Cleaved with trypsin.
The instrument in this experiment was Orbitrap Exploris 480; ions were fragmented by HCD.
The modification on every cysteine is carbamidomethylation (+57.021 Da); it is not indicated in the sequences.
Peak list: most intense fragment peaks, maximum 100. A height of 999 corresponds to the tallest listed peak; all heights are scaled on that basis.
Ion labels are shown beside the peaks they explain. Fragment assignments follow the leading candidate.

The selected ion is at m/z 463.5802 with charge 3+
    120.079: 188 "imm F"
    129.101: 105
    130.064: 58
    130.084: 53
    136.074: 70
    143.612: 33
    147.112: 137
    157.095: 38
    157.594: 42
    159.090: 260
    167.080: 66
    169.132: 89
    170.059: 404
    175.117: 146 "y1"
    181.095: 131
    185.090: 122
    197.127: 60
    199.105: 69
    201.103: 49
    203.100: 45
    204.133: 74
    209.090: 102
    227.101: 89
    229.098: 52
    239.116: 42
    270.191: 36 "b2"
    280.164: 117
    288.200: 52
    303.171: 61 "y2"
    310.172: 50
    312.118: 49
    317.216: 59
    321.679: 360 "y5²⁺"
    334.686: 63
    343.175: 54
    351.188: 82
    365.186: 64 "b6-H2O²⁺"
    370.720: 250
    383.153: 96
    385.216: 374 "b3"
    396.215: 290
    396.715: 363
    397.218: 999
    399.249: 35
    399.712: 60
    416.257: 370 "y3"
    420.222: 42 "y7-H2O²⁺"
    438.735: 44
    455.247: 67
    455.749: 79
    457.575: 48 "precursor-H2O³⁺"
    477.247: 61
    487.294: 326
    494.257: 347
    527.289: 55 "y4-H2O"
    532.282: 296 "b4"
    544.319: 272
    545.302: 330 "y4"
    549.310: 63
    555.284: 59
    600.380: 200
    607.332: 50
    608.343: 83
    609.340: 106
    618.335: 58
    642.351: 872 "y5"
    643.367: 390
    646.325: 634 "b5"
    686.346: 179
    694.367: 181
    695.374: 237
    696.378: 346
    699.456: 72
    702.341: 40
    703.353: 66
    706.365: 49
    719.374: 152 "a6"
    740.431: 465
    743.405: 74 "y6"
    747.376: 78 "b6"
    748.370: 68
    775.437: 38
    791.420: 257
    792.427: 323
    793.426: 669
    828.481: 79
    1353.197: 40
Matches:
  RIDFNTPELQR	0.99
Molecular formula: C60H97N19O19 | Calculated monoisotopic mass: 1387.7208 Da | Precursor error: -1.5 ppm | Intensity explained: 29% | Bond coverage: 9 of 10 | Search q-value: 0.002 | Observed mass: 1387.719 Da | Order taken from the database: R1-I2